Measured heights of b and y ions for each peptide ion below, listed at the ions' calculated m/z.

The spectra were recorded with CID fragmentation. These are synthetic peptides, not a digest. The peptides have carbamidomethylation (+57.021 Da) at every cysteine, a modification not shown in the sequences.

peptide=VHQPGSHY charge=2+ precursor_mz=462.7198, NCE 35
182.081,20 y1
237.135,1000 b2
319.140,50 y2
365.193,770 b3
372.183,340 b7 2+
413.186,510 y7 2+
560.246,900 y5
606.299,20 b6
688.305,280 y6
743.358,20 b7

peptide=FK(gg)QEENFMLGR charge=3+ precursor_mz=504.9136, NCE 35
173.116,160 y3 2+
175.119,30 y1
232.140,220 y2
238.636,60 y4 2+
259.640,20 b3 2+
312.170,150 y5 2+
345.224,820 y3
369.192,140 y6 2+
388.682,210 b5 2+
390.214,170 b2
433.713,30 y7 2+
445.704,340 b6 2+
476.265,1000 y4
498.234,80 y8 2+
518.272,60 b3
519.238,430 b7 2+
562.264,150 y9 2+
584.758,180 b8 2+
623.333,330 y5
641.300,150 b9 2+
647.315,130 b4
669.811,10 b10 2+
683.333,10 y10 2+
737.376,150 y6
776.357,120 b5
866.419,10 y7
890.400,100 b6
1037.469,40 b7

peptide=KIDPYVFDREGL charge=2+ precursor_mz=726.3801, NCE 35
242.186,20 b2
357.213,330 b3
358.703,50 b6 2+
474.267,130 y4
548.277,40 y9 2+
567.801,20 b9 2+
589.294,50 y5
605.791,20 y10 2+
617.329,20 b5
632.322,50 b10 2+
660.833,30 b11 2+
662.333,20 y11 2+
716.398,40 b6
736.362,170 y6
835.431,90 y7
863.466,20 b7
978.493,80 b8
998.494,40 y8
1095.547,1000 y9
1210.574,240 y10
1323.658,90 y11

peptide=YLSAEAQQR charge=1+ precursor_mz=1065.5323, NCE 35
502.273,1000 y4
564.266,20 b5
631.316,60 y5
635.304,60 b6
702.353,60 y6
763.362,150 b7
789.385,250 y7
891.421,180 b8
902.469,40 y8

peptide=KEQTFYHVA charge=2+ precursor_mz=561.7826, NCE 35
189.123,20 y2
326.182,40 y3
467.725,1000 b7 2+
489.246,40 y4
517.259,660 b8 2+
634.320,30 b5
636.314,20 y5
737.362,30 y6
797.383,140 b6
865.420,40 y7
934.442,140 b7
994.463,90 y8

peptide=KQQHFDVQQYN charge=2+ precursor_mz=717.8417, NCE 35
257.161,30 b2
296.124,30 y2
385.219,30 b3
424.183,50 y3
442.225,20 b7 2+
506.254,60 b8 2+
522.278,120 b4
552.241,80 y4
570.283,540 b9 2+
589.765,10 y9 2+
651.310,90 y5
651.815,1000 b10 2+
653.794,60 y10 2+
669.347,180 b5
766.337,30 y6
784.374,130 b6
883.442,320 b7
913.405,40 y7
1011.501,270 b8
1050.464,50 y8
1139.559,90 b9
1178.522,10 y9
1306.581,20 y10